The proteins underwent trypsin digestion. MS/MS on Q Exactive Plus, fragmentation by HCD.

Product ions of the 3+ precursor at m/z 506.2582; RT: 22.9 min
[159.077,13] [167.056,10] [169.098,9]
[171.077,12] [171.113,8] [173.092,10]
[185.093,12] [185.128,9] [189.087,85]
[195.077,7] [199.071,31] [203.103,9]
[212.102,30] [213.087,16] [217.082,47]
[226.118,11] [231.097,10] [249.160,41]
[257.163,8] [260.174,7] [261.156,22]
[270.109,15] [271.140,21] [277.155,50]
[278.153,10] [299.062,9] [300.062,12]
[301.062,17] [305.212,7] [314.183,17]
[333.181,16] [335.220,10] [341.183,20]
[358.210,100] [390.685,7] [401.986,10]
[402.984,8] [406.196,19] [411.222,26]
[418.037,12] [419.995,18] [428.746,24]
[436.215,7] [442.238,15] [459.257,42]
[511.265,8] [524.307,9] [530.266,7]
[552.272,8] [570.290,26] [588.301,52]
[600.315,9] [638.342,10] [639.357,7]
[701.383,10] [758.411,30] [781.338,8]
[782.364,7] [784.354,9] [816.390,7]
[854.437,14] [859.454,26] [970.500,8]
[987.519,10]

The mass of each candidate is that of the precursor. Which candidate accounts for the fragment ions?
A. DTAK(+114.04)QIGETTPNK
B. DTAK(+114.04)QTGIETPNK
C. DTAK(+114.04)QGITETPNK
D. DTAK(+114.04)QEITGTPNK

DTAK(+114.04)QTGIETPNK, labeled B.

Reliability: near certain
What each peak is: 261.156 (y2) | 358.210 (y3) | 459.257 (y4) | 588.301 (y5) | 701.383 (y6) | 758.411 (y7) | 859.454 (y8) | 987.519 (y9) | 217.082 (b2) | 530.266 (b4) | 816.390 (b7) | 341.183 (y3-NH3) | 442.238 (y4-NH3) | 570.290 (y5-H2O) | 970.500 (y9-NH3) | 199.071 (b2-H2O) | 270.109 (b3-H2O) | 189.087 (a2) | 159.077 (int(TG)) | 171.113 (int(GI)) | 173.092 (int(TA)) | 203.103 (int(ET-CO)) | 212.102 (int(PN)) | 213.087 (int(ET-H2O)) | 231.097 (int(ET)) | 314.183 (int(AK(+114.04)))